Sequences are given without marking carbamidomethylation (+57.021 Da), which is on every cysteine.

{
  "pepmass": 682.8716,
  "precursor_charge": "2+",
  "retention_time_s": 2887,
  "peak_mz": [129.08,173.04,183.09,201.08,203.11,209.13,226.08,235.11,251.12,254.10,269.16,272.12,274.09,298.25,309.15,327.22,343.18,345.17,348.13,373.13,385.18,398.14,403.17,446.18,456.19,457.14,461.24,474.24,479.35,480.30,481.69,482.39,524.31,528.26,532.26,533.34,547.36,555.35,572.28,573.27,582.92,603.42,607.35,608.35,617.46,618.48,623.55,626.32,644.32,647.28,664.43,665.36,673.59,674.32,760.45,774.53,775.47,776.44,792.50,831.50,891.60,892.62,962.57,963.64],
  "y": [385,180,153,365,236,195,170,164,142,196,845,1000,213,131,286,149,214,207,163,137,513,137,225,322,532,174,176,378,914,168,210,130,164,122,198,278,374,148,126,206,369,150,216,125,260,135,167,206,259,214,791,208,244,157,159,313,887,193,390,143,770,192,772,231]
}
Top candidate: EAAMAVQGKPIHI, 0.99
Theoretical neutral mass: 1363.7282 Da
Precursor mass error: +0.3 ppm
Explained intensity: 59%
Bonds covered: 9 of 12
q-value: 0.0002
Neutral mass: 1363.729 Da
Order taken from the database: E1-A2, P10-I11, H12-I13
Peak assignments: 173.04 is a2, 183.09 is b2-H2O, 201.08 is b2, 251.12 is y2-H2O, 254.10 is b3-H2O, 269.16 is y2, 272.12 is b3, 385.18 is b4-H2O, 403.17 is b4, 446.18 is y8²⁺ or a5, 456.19 is b5-H2O, 457.14 is b5-H2O iso1, 461.24 is y4-H2O, 474.24 is b5, 479.35 is y4, 480.30 is y4 iso1, 547.36 is y10²⁺, 555.35 is b6-H2O, 573.27 is b6, 582.92 is y11²⁺, 607.35 is y5, 664.43 is y6, 665.36 is y6 iso1, 792.50 is y7, 891.60 is y8, 892.62 is y8 iso1, 962.57 is y9, 963.64 is y9 iso1

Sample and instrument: Species listed for the study: Rhizobium sp. Leaf68 and Sphingomonas sp. Leaf257. Protein digestion was performed with trypsin. Spectra were recorded on Orbitrap Fusion using HCD fragmentation. MS2 resolution: low (0.5 m/z tolerance).